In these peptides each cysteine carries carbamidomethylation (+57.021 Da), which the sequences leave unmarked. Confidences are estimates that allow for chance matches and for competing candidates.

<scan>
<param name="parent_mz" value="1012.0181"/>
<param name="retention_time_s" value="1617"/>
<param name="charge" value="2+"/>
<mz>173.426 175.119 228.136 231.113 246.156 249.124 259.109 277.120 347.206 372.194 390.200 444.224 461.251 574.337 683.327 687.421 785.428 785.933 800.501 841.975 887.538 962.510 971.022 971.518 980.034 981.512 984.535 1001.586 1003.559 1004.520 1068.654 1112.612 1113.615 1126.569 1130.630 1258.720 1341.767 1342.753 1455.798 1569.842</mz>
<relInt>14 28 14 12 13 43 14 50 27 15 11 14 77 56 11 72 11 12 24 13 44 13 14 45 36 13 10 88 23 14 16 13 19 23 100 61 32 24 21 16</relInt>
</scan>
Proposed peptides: {"EFLNNM(+15.99)KENSILINTAR": 0.99}
Modified residues: oxidation on M6 | Calculated monoisotopic mass: 2022.0204 Da | Bond coverage: 13 of 16 | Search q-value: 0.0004 | Protein match: 4-phosphoerythronate dehydrogenase (pdxB, D5RE86) | Protein positions: 221-237 | Taxon: Fusobacterium nucleatum | Precursor neutral mass: 2022.022 Da
Matched peaks: 175.119 [y1], 246.156 [y2], 347.206 [y3], 461.251 [y4], 574.337 [y5], 687.421 [y6], 800.501 [y7], 887.538 [y8], 1001.586 [y9], 1130.630 [y10], 1258.720 [y11], 277.120 [b2], 390.200 [b3], 444.224 [y4-NH3], 1112.612 [y10-H2O], 1113.615 [y10-NH3], 1341.767 [y12-CH4SO], 1455.798 [y13-CH4SO], 1569.842 [y14-CH4SO], 259.109 [b2-H2O], 372.194 [b3-H2O], 249.124 [a2], 228.136 [int. LN]

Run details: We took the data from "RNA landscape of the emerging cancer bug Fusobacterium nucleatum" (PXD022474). The specimen is from Fusobacterium nucleatum subsp. nucleatum ATCC 23726. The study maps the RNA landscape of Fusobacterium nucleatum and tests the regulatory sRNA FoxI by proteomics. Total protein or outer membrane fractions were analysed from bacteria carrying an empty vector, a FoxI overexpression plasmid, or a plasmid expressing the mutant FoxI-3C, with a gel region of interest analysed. Sample details: strain: ATCC 23726. The proteins had been digested by trypsin. Acquisition details: instrument Orbitrap Fusion, fragmentation HCD.